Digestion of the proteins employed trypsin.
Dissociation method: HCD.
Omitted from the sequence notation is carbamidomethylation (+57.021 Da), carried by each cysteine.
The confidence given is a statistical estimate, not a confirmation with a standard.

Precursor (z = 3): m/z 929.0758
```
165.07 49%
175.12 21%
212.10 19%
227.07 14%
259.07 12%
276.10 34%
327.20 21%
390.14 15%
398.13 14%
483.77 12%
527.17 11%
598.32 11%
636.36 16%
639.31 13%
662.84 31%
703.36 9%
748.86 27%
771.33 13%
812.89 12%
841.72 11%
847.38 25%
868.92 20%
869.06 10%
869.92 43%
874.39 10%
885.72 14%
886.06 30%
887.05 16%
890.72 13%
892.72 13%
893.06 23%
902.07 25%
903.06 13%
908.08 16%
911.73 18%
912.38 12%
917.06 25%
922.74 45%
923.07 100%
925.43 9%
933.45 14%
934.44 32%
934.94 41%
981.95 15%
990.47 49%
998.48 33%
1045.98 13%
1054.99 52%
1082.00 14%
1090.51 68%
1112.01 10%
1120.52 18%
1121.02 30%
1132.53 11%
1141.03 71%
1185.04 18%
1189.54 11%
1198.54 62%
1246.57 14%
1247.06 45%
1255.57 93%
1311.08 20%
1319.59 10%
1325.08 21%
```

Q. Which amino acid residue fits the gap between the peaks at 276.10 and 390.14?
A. The peaks are 114.04 apart, matching asparagine (N) with residue mass 114.04.

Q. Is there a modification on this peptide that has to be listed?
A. Yes. What should be reported: oxidation on M1.

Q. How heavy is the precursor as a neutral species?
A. Taking the proton mass 1.00728 off the m/z and then multiplying by 3 gives 2784.206 Da.

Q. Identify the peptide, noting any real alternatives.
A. M(ox)QNDTAENETTEKEEKSESRQER - secure

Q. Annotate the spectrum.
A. y(1) (175.12) | b(2)-CH4SO (212.10) | b(2)-NH3 (259.07) | b(2) (276.10) | b(3) (390.14) | y(10)++ (639.31) | y(11)++ (703.36) | y(14)++ (868.92) | y(7)-NH3 (874.39) | prec-H2O+++ (923.07) | y(15)++ (933.45) | y(16)-NH3++ (981.95) | y(16)++ (990.47) | y(17)-H2O++ (1045.98) | y(17)++ (1054.99) | y(18)-NH3++ (1082.00) | y(18)++ (1090.51) | y(19)-NH3++ (1132.53) | y(19)++ (1141.03) | y(20)-H2O++ (1189.54) | y(20)++ (1198.54) | y(21)-H2O++ (1246.57) | y(21)-NH3++ (1247.06) | y(21)++ (1255.57) | y(22)-NH3++ (1311.08) | y(22)++ (1319.59)

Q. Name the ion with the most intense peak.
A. The signal at m/z 923.07 corresponds to prec-H2O+++, namely the whole peptide after loss of water.

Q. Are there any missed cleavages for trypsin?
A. Yes, 3; the enzyme did not cut after K13, K16 and R20.